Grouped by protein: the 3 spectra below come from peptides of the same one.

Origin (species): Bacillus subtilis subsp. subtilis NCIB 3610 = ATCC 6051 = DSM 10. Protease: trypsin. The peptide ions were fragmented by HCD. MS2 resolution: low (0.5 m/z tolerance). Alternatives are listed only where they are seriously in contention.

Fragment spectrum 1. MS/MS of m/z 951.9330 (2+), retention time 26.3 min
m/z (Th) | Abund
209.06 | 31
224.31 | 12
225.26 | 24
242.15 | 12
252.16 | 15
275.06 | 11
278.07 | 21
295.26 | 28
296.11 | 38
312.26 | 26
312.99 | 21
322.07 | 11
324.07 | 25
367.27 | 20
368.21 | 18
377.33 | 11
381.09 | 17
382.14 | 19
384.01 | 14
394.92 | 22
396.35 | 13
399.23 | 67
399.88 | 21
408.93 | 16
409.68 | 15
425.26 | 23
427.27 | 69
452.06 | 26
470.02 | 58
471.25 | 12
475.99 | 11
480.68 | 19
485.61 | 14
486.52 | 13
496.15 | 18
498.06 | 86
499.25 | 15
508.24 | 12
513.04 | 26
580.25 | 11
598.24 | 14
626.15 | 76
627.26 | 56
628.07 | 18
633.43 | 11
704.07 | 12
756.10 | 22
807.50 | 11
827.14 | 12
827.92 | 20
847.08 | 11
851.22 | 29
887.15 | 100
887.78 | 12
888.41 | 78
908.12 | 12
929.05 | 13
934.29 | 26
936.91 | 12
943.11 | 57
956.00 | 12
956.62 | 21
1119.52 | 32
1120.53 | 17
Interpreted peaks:
y2 +HR	312.26
y3 +L	425.26
y4 +A	496.15
y8	956.62
y9 +Y	1119.52
y14 2+	807.50
b4	427.27
b5 +A	498.06
b6 +Q	626.15
a4	399.23
a6	598.24
precursor-H2O 2+	943.11
b5 M+1	499.25
y9 M+1	1120.53
Ranking:
  MASHAQGTYEAEMALHR, probability 0.99

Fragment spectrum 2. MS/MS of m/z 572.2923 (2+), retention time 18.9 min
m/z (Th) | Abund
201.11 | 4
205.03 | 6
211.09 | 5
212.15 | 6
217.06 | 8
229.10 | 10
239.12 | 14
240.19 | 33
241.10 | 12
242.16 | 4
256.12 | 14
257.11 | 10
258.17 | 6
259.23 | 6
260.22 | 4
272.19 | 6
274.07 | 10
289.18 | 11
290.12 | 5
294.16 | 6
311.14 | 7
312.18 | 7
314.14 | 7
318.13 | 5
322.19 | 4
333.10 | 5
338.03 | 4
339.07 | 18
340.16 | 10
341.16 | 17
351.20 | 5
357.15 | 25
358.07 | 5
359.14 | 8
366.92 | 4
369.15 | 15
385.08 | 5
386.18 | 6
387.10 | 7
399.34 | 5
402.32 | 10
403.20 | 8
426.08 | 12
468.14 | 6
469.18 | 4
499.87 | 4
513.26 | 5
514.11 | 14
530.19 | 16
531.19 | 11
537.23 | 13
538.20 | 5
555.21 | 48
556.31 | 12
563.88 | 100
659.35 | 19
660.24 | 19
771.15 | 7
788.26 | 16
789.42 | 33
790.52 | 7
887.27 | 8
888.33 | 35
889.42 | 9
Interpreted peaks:
y2 +NR	289.18
y3 +I	402.32
y4 +Q	530.19
y5 +E	659.35
y6 +E	788.26
y7 +V	887.27
y2-NH3	272.19
y4-NH3	513.26
b2-H2O	239.12
b2-NH3	240.19
b3-NH3	339.07
b4-NH3	468.14
a2	229.10
Ranking:
  QQVEEQINR, probability 0.99

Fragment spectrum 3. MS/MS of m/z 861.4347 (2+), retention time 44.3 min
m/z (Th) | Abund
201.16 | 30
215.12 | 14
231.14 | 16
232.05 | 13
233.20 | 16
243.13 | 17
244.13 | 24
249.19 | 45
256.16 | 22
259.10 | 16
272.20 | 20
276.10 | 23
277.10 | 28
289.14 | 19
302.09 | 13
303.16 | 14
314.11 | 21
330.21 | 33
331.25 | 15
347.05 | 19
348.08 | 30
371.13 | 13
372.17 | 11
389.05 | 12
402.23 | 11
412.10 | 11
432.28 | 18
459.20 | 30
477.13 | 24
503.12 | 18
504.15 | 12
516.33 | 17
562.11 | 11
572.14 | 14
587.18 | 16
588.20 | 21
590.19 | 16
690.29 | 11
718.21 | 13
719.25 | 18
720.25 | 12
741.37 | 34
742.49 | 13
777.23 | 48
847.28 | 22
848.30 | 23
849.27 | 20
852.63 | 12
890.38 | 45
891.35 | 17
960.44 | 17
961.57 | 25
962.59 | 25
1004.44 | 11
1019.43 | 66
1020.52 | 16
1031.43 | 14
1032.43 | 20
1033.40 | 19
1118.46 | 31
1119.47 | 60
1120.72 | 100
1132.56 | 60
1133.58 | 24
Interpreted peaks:
y2 +RK	303.16
y3 +E	432.28
y5 +EE	690.29
y6 +S	777.23
y7 +I	890.38
y8 +E	1019.43
y9 +L	1132.56
b2 +EF	277.10
b3 +A	348.08
b4 +E	477.13
b5 +L	590.19
b9	1032.43
b2-H2O	259.10
b4-H2O	459.20
b5-H2O	572.14
a2	249.19
a9	1004.44
precursor-H2O 2+	852.63
y7 M+1	891.35
y8 M+1	1020.52
y9 M+1	1133.58
Ranking:
  EFAELLEISEEERK, probability 0.99

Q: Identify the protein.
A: Aminopyrimidine aminohydrolase (tenA, P25052).

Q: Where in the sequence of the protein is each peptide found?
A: MASHAQGTYEAEMALHR (71-87), EFAELLEISEEERK (88-101), QQVEEQINR (170-178).

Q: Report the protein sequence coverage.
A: 40 of 236 residues; coverage 17%.